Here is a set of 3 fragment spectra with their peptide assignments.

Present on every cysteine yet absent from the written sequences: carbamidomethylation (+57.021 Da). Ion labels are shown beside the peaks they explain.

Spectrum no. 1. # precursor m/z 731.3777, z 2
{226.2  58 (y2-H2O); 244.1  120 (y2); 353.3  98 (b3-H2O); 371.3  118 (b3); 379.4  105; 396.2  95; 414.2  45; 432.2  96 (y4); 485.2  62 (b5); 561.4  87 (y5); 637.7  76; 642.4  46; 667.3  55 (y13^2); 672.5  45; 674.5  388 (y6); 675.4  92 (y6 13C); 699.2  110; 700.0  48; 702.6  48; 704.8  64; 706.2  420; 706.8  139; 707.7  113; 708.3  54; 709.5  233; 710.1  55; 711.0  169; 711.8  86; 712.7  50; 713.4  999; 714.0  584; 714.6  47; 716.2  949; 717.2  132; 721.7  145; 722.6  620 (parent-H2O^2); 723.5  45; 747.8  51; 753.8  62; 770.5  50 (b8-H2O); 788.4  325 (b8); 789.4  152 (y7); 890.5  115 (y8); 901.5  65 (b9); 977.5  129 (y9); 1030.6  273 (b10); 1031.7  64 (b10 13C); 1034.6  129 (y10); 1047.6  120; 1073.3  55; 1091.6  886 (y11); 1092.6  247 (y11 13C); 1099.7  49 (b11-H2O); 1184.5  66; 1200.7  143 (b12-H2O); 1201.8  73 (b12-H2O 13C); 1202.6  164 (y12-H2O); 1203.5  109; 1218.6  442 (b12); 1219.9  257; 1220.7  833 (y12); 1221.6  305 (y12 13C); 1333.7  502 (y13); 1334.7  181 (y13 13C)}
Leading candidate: KIEGGSTDIESTPK [99%]
Share of listed intensity explained: 55%; Bond coverage: 11 of 13; Protein's organism: Saccharomyces cerevisiae; Measured neutral mass: 1460.741 Da

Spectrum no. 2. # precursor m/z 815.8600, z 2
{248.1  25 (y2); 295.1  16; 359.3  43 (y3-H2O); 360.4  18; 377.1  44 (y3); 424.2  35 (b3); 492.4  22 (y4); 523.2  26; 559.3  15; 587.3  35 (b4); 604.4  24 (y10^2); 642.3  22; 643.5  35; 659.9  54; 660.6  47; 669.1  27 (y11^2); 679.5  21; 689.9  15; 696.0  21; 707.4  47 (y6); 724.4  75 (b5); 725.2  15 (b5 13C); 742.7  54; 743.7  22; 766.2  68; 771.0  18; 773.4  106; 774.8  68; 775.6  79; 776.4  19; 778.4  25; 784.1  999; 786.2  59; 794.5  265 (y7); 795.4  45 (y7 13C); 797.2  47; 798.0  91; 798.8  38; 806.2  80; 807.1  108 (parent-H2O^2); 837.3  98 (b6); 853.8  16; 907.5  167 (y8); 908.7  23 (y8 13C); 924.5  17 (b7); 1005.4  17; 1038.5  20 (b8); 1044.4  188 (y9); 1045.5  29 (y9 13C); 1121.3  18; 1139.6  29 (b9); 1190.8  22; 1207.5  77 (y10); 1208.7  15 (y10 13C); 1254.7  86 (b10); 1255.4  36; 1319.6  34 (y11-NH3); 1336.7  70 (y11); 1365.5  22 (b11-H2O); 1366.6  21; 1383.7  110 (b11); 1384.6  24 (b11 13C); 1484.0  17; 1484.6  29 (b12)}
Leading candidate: FM(ox)EYHISNTDETK [99%]
Share of listed intensity explained: 46%; Bond coverage: 11 of 12; Protein's organism: Saccharomyces cerevisiae; Measured neutral mass: 1629.705 Da

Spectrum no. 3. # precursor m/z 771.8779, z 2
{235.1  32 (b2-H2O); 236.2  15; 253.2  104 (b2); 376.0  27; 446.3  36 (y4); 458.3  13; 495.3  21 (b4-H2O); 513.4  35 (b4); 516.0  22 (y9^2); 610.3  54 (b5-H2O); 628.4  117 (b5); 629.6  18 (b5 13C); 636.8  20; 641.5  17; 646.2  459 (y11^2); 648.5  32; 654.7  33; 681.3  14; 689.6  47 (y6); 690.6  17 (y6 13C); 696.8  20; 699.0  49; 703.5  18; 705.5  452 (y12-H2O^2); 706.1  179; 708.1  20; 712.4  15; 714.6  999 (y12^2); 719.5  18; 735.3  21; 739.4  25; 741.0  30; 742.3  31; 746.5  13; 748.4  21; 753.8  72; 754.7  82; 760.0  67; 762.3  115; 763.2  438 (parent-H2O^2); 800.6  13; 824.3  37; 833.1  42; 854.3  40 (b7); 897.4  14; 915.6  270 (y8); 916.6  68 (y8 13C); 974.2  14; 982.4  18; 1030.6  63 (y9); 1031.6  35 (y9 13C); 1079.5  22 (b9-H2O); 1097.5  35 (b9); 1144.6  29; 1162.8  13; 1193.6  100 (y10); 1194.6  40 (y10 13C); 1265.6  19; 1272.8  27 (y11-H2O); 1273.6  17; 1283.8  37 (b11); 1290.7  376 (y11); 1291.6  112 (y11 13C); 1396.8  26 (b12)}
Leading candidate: DHPYDPEKDSVLK [99%]
Share of listed intensity explained: 78%; Bond coverage: 9 of 12; Protein's organism: Saccharomyces cerevisiae; Measured neutral mass: 1541.741 Da

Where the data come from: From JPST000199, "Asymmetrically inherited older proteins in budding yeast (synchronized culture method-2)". The sample material stems from Saccharomyces cerevisiae. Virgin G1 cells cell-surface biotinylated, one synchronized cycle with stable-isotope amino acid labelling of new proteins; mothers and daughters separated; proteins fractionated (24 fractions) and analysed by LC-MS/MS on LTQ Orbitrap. Sample conditions: run type: fraction series; material: mother cells; time: one synchronized cell cycle from virgin G1 cells; fraction: 4. The protease used was trypsin. Mass spectrometer used: LTQ Orbitrap. Fragment m/z values are accurate only to about 0.5.